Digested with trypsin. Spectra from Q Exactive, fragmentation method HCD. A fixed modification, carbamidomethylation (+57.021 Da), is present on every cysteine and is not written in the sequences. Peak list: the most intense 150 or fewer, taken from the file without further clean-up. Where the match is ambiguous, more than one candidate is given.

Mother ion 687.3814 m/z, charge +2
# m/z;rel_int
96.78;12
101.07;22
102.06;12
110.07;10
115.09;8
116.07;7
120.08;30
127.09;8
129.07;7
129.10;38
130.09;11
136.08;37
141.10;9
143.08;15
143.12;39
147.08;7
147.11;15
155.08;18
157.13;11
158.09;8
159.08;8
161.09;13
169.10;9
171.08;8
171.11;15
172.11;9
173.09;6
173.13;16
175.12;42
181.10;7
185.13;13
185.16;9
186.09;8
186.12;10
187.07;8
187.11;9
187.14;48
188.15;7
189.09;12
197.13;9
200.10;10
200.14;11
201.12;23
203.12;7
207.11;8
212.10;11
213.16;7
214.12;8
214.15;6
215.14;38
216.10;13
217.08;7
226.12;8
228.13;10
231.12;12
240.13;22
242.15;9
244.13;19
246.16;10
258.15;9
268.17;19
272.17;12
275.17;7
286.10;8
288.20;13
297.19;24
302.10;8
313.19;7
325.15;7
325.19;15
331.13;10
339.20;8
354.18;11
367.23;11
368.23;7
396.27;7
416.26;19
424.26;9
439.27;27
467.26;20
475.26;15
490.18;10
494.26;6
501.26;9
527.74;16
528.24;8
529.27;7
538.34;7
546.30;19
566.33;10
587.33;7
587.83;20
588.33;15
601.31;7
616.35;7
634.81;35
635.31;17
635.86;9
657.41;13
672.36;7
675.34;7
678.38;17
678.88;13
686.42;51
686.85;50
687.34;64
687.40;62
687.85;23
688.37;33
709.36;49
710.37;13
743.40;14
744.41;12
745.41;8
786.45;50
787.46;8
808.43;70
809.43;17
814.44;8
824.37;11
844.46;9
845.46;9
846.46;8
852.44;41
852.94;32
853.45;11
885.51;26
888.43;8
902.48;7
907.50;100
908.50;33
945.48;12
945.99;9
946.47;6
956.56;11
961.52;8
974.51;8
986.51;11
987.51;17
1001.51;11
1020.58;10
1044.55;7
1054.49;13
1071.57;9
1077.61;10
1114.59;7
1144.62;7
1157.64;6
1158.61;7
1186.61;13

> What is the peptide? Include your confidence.
AAGPGIVVYAGSGVR
Probability correct: 99%

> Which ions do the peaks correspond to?
175.12: y1, 475.26: y5, 546.30: y6, 709.36: y7, 808.43: y8, 907.50: y9, 1020.58: y10, 1077.61: y11, 587.83: y12++, 143.08: b2, 200.10: b3, 354.18: b5, 467.26: b6, 566.33: b7, 158.09: y1-NH3, 529.27: y6-NH3, 1157.64: y12-NH3, 115.09: a2, 172.11: a3, 439.27: a6, 678.38: precursor-H2O++, 212.10: internal GPG, 216.10: internal AGS, 226.12: internal AGP, 244.13: internal SGV, 268.17: internal PGI, 325.19: internal GPGI, 367.23: internal PGIV, 136.08: Y immonium, 588.33: y12++ M+1, 678.88: precursor-H2O++ M+1, 710.37: y7 M+1, 809.43: y8 M+1, 908.50: y9 M+1

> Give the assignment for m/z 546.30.
The m/z 546.30 peak is y6, meaning the last 6 residues (AGSGVR), charge 1+.

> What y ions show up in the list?
y1, y5, y6, y7, y8, y9, y10, y11 and y12.